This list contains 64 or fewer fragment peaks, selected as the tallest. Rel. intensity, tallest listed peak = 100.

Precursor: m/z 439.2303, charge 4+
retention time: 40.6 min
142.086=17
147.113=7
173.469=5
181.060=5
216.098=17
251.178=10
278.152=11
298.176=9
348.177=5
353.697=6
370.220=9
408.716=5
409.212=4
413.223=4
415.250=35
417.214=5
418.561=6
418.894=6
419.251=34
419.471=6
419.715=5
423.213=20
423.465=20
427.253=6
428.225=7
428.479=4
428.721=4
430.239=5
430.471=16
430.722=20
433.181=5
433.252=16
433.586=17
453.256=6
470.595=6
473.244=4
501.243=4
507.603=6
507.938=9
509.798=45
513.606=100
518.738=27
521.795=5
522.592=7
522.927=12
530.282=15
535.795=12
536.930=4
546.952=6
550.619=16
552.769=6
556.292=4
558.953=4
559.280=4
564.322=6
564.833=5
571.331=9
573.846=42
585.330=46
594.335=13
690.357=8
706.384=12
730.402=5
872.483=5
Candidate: SQERPPPQQPPHLDK
Confidence in the match: 99%
Modified residues: none
Formula: C76H120N24O24
Error: +0.8 ppm
Share of listed intensity explained: 25%
Cleavages seen: 7 of 14
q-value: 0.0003
From protein: Cortistatin (Cort, P56469)
Peak labels: 147.113 = y1, 216.098 = b2, 348.177 = b6++, 353.697 = y6++, 408.716 = y7-H2O++, 409.212 = y7-NH3++, 418.561 = y11+++, 418.894 = y11+++ iso1, 470.595 = y12+++, 473.244 = y8-NH3++, 501.243 = b4, 513.606 = y13+++, 530.282 = y9++, 556.292 = y14+++, 706.384 = y6

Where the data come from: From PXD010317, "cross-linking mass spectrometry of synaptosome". Species of origin: Mus musculus. Conditions of this sample: run type: fraction series; strain: C57BL/6; material: hippocampus; extract: synaptosome fraction; treatment: DSSO cross-linking; fraction: SCX fraction 18. Digestion enzyme: trypsin. The instrument in this experiment was LTQ Orbitrap Elite; ions were fragmented by CID.